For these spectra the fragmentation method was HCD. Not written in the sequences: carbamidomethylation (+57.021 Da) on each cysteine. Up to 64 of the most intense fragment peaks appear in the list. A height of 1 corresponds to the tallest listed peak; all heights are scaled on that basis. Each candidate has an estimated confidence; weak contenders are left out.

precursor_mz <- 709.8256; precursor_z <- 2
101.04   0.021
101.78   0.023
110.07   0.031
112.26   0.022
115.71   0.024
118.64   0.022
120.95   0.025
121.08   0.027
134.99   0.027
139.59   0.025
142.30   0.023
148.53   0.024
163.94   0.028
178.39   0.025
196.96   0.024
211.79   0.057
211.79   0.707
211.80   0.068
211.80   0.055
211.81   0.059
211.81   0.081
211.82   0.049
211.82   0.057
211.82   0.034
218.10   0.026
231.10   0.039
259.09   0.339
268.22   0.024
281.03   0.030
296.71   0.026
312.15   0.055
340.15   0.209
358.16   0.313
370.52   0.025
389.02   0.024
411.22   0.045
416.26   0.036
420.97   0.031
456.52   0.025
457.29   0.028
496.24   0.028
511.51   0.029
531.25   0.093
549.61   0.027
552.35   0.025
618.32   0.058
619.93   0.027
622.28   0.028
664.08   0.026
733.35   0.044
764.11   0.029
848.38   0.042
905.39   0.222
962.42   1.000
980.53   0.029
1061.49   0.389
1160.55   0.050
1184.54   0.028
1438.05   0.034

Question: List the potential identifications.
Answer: EEVVGGDDSDGLRA 99%

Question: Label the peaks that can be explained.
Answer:
a(2): 231.10
b(2): 259.09
b(3)-H2O: 340.15
b(3): 358.16
y(4): 416.26
b(5)-H2O: 496.24
y(11) 2+: 531.25
y(6): 618.32
y(7): 733.35
y(8): 848.38
y(9): 905.39
y(10): 962.42
y(11): 1061.49
y(12): 1160.55

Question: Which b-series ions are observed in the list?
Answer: b2 and b3.

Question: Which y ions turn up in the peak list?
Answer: y4, y6, y7, y8, y9, y10, y11 and y12.